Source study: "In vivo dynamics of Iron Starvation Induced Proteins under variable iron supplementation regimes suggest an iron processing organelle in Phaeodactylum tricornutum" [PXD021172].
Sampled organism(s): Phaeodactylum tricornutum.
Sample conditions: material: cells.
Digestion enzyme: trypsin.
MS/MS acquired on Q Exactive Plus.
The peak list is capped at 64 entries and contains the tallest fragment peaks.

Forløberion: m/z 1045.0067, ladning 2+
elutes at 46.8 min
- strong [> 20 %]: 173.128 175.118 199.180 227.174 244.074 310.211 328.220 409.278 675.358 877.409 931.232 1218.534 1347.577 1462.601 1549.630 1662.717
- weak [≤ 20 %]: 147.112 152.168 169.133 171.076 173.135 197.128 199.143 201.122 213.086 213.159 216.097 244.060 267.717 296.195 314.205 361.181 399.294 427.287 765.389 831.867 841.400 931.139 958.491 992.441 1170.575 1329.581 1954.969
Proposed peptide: LITVLSDEPEDSDWKGER, probability 0.99
Theoretical neutral mass: 2088.0011 Da
Explained intensity: 77%
Bond coverage: 12 of 17
Protein: cytochrome-b5 reductase (PTTT1_LOCUS42549, A0A8J9TCR6)
Peaks accounted for:
int. TV-CO 173.128
y(1) 175.118
a(2) 199.180
int. TV 201.122
int. VL 213.159
b(2) 227.174
int. ITV-H2O 296.195
b(3)-H2O 310.211
int. ITV 314.205
b(3) 328.220
y(3) 361.181
a(4) 399.294
b(4)-H2O 409.278
b(4) 427.287
y(5) 675.358
y(14)++ 831.867
y(7) 877.409
y(8) 992.441
y(10) 1218.534
y(11)-H2O 1329.581
y(11) 1347.577
y(12) 1462.601
y(13) 1549.630
y(14) 1662.717